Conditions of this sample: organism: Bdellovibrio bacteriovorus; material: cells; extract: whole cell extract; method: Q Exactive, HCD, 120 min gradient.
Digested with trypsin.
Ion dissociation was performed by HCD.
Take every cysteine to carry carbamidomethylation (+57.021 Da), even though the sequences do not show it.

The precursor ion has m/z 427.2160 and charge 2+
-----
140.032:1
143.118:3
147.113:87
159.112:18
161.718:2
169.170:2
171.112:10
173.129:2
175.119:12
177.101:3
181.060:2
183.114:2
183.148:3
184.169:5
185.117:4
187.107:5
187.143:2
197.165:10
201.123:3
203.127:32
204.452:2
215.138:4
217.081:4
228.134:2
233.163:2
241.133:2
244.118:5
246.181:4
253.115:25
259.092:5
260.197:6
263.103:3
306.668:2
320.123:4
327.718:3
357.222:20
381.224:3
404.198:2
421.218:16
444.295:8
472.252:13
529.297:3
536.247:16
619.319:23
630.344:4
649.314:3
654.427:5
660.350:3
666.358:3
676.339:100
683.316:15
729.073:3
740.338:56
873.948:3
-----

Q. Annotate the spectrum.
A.
| m/z | ion |
|---|---|
| 175.119 | y1 +R |
| 421.218 | y3 +VM[+15.9949] |
| 536.247 | y4 +D |
| 683.316 | y5 +F |
| 740.338 | y6 +G |
| 171.112 | b2 +IG |
| 357.222 | y3-CH4SO |
| 404.198 | y3-NH3 |
| 472.252 | y4-CH4SO |
| 619.319 | y5-CH4SO |
| 676.339 | y6-CH4SO |
| 143.118 | a2 |
| 320.123 | int GFD |

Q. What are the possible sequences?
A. IGFDVM[+15.9949]R, very high

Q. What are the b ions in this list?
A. b2.

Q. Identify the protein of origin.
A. Pseudouridylate synthase (B9G79_03090, A0A1Z3N574, Bdellovibrio bacteriovorus), residues 211 to 217.

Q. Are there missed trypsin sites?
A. No.